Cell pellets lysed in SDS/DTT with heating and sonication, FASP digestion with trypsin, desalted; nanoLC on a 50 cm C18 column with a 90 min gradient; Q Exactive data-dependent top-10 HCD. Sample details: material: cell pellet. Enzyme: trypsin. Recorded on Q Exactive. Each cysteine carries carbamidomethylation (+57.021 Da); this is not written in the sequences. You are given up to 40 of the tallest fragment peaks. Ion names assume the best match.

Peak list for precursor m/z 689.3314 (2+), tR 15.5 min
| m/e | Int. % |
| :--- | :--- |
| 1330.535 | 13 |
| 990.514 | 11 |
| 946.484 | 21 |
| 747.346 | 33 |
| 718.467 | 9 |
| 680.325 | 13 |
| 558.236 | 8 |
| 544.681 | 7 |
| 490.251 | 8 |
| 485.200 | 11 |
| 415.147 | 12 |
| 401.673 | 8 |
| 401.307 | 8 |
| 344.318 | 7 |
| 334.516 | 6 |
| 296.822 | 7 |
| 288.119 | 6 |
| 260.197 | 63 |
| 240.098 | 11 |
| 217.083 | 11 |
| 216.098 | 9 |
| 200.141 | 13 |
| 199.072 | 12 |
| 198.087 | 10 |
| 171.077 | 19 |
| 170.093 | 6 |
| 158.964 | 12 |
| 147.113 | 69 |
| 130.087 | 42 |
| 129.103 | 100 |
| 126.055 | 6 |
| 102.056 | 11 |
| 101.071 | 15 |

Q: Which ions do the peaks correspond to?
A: {"147.113": "y1", "260.197": "y2", "490.251": "y4", "747.346": "y6", "946.484": "y8", "216.098": "b2", "129.103": "y1-H2O", "130.087": "y1-NH3", "198.087": "b2-H2O", "199.072": "b2-NH3", "415.147": "b4-NH3", "485.200": "b5-H2O", "101.071": "a1", "680.325": "prec-H2O++", "200.141": "internal AK", "217.083": "internal SE", "288.119": "internal SEA", "102.056": "imm(E)"}

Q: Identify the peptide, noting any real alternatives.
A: QSSEAKEQDDLK (confidence 99%)